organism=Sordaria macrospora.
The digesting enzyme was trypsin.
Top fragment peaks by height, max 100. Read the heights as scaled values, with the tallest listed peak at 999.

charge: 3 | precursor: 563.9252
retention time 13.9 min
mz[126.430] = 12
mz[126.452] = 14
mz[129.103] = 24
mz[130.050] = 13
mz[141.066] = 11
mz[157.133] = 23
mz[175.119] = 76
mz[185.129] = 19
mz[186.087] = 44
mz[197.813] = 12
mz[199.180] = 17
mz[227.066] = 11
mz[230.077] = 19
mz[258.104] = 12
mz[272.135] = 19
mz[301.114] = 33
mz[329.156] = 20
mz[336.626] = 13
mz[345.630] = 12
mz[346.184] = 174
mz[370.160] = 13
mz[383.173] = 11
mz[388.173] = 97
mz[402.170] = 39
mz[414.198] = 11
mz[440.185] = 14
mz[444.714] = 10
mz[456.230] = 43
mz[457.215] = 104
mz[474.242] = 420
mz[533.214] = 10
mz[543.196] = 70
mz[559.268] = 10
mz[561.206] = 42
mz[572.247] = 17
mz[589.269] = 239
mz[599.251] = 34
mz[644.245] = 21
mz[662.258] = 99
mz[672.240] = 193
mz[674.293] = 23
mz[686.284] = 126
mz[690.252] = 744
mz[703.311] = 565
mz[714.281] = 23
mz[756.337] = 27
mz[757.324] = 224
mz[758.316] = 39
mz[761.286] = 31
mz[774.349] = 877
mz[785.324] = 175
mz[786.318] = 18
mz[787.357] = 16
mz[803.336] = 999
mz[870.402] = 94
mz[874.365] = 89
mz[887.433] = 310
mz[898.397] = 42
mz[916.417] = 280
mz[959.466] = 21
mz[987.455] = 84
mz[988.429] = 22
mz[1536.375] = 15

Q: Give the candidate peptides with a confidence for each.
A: EDRC(cam)EIIANDQGNR - high, 99%

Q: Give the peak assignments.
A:
157.133	int(IA-CO)
175.119	y1
185.129	int(IA)
186.087	int(AN)
227.066	b2-H2O
230.077	int(ND)
272.135	y2-NH3
301.114	int(AND)
329.156	y3-NH3
336.626	b5-H2O 2+
345.630	b5 2+
346.184	y3
402.170	b6 2+
414.198	int(IAND)
456.230	y4-H2O
457.215	y4-NH3
474.242	y4
533.214	a4
543.196	b4-H2O
559.268	int(RC(cam)EI)
561.206	b4
572.247	y5-NH3
589.269	y5
662.258	a5
672.240	b5-H2O
686.284	y6-NH3
690.252	b5
703.311	y6
756.337	y7-H2O
757.324	y7-NH3
774.349	y7
785.324	b6-H2O
786.318	b6-NH3
803.336	b6
870.402	y8-NH3
887.433	y8
916.417	b7
959.466	a8
987.455	b8

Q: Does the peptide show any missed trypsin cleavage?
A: 1 left uncut: after R3.

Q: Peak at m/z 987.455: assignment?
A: Ion: b8. m/z: 987.455. Corresponds to the first 8 residues (EDRCEIIA), charge 1+.

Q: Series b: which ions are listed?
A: b4, b5, b6, b7 and b8.

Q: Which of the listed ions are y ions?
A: y1, y3, y4, y5, y6, y7 and y8.